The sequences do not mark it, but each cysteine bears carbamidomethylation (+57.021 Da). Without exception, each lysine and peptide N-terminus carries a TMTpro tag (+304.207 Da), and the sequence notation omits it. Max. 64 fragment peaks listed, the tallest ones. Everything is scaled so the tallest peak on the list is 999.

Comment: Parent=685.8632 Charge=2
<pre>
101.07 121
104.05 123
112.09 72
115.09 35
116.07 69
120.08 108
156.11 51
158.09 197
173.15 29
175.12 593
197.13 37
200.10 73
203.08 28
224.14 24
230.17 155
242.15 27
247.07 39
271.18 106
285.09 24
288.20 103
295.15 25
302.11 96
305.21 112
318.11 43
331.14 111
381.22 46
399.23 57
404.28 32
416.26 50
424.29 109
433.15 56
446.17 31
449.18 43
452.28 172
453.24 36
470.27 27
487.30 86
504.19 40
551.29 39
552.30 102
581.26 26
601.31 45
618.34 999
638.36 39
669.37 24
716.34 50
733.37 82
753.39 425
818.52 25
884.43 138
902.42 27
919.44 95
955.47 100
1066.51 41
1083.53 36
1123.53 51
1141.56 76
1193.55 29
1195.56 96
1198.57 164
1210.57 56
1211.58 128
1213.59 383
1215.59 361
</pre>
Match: FWDMAQLR
Certainty: 99%
Modified residues: only the fixed ones; Elemental formula: C57[13C]7H96N14[15N]2O15S; Precursor error: -1.4 ppm; From protein: WD repeat-containing protein 55 (WDR55, Q9H6Y2); Organism: Homo sapiens; Stretches of unproven order: none
Marked peaks:
101.07,Q immonium
104.05,M immonium
112.09,R-NH3 immonium
120.08,F immonium
158.09,y1-NH3
175.12,y1
200.10,int(AQ)
203.08,int(MA)
242.15,int(QL)
247.07,int(DM)
271.18,y2-NH3
288.20,y2
302.11,int(WD)
305.21,intact tag
318.11,int(DMA)
331.14,int(MAQ)
399.23,y3-NH3
416.26,y3
424.29,a1
433.15,int(WDM)
446.17,int(DMAQ)
452.28,b1
470.27,y4-NH3
487.30,y4
504.19,int(WDMA)
601.31,y5-NH3
618.34,y5
638.36,b2
716.34,y6-NH3
733.37,y6
753.39,b3
884.43,b4
902.42,y7-NH3
919.44,y7
955.47,b5
1083.53,b6

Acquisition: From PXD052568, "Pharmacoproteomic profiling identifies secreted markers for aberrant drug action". Source species: Homo sapiens. Secretome or cell samples prepared by SP3 with trypsin/LysC digestion, TMT or TMTpro labelling, and high-pH reversed-phase fractionation. Nano-LC C18 (50 cm) separation, data-dependent HCD on Q Exactive or Orbitrap Fusion Lumos. Recorded for this sample: strain: HepaRG. enzyme=trypsin.